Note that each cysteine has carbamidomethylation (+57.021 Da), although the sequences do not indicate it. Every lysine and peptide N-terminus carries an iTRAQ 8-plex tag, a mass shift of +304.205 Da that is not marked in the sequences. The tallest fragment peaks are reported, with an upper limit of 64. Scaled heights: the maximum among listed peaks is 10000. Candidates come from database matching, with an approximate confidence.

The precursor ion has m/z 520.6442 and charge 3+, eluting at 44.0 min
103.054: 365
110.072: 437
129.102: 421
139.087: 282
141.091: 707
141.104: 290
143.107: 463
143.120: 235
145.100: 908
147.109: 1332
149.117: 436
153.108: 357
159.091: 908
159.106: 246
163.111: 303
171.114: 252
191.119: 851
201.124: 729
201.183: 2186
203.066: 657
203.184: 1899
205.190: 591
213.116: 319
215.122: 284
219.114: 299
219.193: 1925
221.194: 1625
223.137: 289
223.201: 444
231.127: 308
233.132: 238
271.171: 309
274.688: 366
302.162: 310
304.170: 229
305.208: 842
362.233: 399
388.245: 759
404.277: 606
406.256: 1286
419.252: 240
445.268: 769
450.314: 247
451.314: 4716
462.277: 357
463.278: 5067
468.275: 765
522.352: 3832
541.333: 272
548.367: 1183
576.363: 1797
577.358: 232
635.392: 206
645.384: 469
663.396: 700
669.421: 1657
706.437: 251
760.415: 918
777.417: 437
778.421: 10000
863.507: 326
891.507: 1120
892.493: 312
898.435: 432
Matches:
1. TGISDIFAK (99%)
Theoretical neutral mass: 1558.9180 Da
Measured neutral mass: 1558.911 Da
Residues the ladder does not order: none
Marked peaks:
| m/z | ion |
|---|---|
| 451.314 | y1 +K |
| 522.352 | y2 +A |
| 669.421 | y3 +F |
| 406.256 | b1 +T |
| 463.278 | b2 +G |
| 576.363 | b3 +I |
| 663.396 | b4 +S |
| 778.421 | b5 +D |
| 891.507 | b6 +I |
| 445.268 | b2-18 |
| 645.384 | b4-18 |
| 760.415 | b5-18 |
| 548.367 | a3 |
| 863.507 | a6 |
| 171.114 | int. GI |
| 201.124 | int. IS |
| 203.066 | int. SD |

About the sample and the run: The sample was prepared from Capra hircus. Sample details: strain: Anhui white goat; material: ovary; itraq mix: prepubertal and pubertal ovaries. Proteins were digested with trypsin. MS instrument: Q Exactive HF.